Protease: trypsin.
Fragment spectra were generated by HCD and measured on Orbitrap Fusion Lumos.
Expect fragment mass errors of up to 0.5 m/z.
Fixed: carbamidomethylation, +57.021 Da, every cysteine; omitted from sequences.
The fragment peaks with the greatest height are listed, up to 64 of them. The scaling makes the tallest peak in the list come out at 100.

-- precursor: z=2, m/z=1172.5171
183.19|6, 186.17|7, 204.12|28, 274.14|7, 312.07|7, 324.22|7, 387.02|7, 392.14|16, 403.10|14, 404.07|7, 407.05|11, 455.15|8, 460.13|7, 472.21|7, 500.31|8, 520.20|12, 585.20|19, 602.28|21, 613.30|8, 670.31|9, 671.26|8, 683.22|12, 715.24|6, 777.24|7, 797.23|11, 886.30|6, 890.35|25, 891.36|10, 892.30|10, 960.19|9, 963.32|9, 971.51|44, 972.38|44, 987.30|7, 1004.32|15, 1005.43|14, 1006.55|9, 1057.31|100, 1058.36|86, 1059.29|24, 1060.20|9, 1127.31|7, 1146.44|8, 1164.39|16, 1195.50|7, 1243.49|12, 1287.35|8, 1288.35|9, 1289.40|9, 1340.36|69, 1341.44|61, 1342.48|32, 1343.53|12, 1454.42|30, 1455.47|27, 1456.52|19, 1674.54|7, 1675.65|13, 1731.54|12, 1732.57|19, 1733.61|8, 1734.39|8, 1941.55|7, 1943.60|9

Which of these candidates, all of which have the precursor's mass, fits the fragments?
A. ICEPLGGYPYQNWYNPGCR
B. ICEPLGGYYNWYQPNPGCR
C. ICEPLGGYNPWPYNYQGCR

C, namely ICEPLGGYNPWPYNYQGCR.

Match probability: 0.99
Peak assignments:
392.14 → y3 +GCR
520.20 → y4 +Q
683.22 → y5 +Y
797.23 → y6 +N
960.19 → y7 +Y
1057.31 → y8 +P
1243.49 → y9 +W
1340.36 → y10 +P
1454.42 → y11 +N
1674.54 → y13 +GY
1731.54 → y14 +G
1941.55 → y16 +PL
971.51 → y16^2
274.14 → b2 +IC
403.10 → b3 +E
500.31 → b4 +P
613.30 → b5 +L
670.31 → b6 +G
890.35 → b8 +GY
1004.32 → b9 +N
1287.35 → b11 +PW
987.30 → b9-NH3
472.21 → a4
585.20 → a5
1164.39 → p-NH3^2
891.36 → b8+i
1341.44 → y10+i
1455.47 → y11+i